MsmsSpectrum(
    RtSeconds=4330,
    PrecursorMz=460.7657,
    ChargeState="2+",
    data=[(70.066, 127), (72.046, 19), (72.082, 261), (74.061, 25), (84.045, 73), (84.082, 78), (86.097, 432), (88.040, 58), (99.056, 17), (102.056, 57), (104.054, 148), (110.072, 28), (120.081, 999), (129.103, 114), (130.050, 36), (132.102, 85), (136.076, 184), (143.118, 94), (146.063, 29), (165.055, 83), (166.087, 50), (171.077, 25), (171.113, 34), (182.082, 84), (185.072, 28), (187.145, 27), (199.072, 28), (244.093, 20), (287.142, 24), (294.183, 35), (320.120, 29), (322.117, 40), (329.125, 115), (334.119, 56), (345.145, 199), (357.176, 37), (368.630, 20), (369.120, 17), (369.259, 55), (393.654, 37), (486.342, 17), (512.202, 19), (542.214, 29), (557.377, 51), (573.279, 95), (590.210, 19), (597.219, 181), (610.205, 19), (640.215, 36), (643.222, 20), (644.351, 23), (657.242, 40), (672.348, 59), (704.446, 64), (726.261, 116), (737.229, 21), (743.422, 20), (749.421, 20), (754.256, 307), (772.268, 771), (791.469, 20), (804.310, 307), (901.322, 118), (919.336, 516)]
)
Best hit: ESFARVVL
Confidence: 99%
Also possible: none
Modifications: none; Chemical formula: C42H69N11O12; Monoisotopic mass: 919.5127 Da; Error: +4.5 ppm; Explained intensity: 33%; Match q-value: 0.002; Observed mass: 919.517 Da
Identified fragments: V immonium at 72.082, E-H2O immonium at 84.045, L/I immonium at 86.097, a1 at 102.056, F immonium at 120.081, y1 at 132.102, b2-H2O at 199.072, b5-H2O++ at 287.142, y4 at 486.342, y5 at 557.377, b5-H2O at 573.279, b6-H2O at 672.348, y6 at 704.446, y7 at 791.469

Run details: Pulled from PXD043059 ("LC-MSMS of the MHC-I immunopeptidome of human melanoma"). In terms of species, the sample is from Homo sapiens. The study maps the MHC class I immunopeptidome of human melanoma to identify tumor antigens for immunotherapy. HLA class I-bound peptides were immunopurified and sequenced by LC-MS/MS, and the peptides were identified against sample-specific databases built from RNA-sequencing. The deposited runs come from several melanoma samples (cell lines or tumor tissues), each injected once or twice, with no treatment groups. Recorded for this sample: extract: MHC class I immunoprecipitated peptides. Enzyme field: none; sample not digested. Measurements were performed with orbitrap as the instrument.